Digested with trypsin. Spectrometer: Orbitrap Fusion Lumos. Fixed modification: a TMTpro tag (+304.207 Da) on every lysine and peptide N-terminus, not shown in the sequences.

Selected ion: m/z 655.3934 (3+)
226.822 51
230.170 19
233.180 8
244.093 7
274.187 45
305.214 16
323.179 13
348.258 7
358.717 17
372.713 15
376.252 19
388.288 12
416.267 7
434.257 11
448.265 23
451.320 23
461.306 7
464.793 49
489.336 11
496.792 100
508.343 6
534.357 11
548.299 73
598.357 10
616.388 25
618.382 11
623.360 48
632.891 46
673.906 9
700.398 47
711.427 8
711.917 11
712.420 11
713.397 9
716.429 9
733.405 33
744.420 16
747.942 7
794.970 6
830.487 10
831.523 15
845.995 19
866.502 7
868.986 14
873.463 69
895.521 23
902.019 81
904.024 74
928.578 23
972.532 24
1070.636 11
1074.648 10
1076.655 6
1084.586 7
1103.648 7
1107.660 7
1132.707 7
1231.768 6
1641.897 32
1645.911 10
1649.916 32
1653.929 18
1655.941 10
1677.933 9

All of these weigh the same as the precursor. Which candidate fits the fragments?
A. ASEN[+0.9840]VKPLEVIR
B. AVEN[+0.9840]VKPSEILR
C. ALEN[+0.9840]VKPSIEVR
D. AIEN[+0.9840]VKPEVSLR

The answer is C. Matching b and y ions: 3 for A, 3 for B, 14 for C and 12 for D.

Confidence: 99%
Fragment ions:
m/z 274.19: y2 +VR
m/z 700.40: y6
m/z 1132.71: y7 +K
m/z 1231.77: y8 +V
m/z 616.39: y8 2+
m/z 673.91: y9 2+ +N[+0.9840]
m/z 794.97: y11 2+ +LE
m/z 376.25: b1 +A
m/z 489.34: b2 +L
m/z 618.38: b3 +E
m/z 733.41: b4 +N[+0.9840]
m/z 632.89: b6 2+ +VK
m/z 846.00: b10 2+
m/z 895.52: b11 2+ +V
m/z 716.43: b8-NH3 2+
m/z 348.26: a1
m/z 305.21: tag ion